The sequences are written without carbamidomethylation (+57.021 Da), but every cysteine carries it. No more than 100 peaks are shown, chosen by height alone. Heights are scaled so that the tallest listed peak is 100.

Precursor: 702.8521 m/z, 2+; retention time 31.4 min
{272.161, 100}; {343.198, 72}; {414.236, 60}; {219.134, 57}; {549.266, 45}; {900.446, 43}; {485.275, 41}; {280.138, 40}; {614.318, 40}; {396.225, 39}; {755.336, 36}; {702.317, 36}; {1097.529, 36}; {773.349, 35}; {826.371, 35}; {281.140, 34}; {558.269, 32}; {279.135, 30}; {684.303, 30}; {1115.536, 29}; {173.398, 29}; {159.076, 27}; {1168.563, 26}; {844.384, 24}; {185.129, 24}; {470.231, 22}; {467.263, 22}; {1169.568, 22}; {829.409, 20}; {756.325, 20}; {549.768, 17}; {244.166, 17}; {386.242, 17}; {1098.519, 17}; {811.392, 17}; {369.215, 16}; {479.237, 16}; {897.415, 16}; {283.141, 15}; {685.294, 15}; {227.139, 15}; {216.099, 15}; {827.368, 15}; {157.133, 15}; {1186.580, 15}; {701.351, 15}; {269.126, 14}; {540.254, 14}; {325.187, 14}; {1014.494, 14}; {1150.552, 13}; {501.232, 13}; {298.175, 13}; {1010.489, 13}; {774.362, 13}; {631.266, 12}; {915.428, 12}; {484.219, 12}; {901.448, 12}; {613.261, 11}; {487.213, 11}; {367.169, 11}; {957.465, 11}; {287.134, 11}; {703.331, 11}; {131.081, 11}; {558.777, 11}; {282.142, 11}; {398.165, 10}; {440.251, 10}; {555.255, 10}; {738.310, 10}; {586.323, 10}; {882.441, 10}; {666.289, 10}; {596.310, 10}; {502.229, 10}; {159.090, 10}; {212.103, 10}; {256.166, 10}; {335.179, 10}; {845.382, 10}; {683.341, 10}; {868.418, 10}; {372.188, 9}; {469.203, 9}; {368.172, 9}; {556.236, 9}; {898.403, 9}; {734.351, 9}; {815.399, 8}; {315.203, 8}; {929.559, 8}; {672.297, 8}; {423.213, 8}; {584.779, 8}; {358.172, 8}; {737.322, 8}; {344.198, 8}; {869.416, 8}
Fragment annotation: y2 (219.134), b2 (159.076), b3 (272.161), b4 (343.198), b5 (414.236), b6 (485.275), b7 (614.318), b9 (829.409), b10 (900.446), b11 (1014.494), b12 (1115.536), b13 (1186.580), y8-NH3 (774.362), b4-H2O (325.187), b5-H2O (396.225), b6-H2O (467.263), b7-H2O (596.310), b8-H2O (683.341), b9-H2O (811.392), b10-H2O (882.441), b12-H2O (1097.529), b12-NH3 (1098.519), b13-H2O (1168.563), a2 (131.081), a3 (244.166), a4 (315.203), a5 (386.242), a7 (586.323), internal AL-CO (157.133), internal AL (185.129), internal SQ (216.099), internal ALA (256.166), internal SQA-H2O (269.126), internal SQA (287.134), internal ANTA (358.172), b4 iso1 (344.198), b10 iso1 (901.448), b13-H2O iso1 (1169.568)
Peptide candidates:
#1 SALAAAESQANTALS: very strong, 99%
Bonds covered: 11 of 14; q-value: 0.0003; Organism: Ferrimicrobium acidiphilum; Neutral mass: 1403.690 Da; Peptide ends: one end was not made by the enzyme

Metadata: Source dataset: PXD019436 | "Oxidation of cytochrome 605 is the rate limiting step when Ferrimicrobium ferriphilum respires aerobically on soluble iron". The specimen is from Ferrimicrobium acidiphilum DSM 19497. Experimental condition: run type: fraction series; strain: DSM 19497; material: cells; fraction: basic reverse phase fraction 06. The peptides come from proteins digested with trypsin. Setup: Orbitrap Fusion, HCD.